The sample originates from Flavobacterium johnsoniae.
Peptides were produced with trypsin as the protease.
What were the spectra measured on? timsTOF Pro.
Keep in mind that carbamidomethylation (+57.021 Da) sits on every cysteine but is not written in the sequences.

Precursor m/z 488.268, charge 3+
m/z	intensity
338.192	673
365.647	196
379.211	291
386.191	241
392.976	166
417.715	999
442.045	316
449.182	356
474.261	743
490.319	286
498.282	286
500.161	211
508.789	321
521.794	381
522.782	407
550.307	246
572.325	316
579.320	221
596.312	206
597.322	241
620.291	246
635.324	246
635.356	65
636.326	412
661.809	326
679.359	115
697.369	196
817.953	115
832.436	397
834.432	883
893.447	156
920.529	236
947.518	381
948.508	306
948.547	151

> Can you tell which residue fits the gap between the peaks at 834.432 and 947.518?
Measured gap 113.086 versus residue mass 113.084: a match to leucine or isoleucine (L/I).

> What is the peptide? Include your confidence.
TPLHTFHIPVMGL 0.99

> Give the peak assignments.
b7++	417.715
b7+	834.432
b8++	474.261
b9++	522.782
b8+	947.518
b10++	572.325
b5+	550.307
b6+	697.369
b6-H2O+	679.359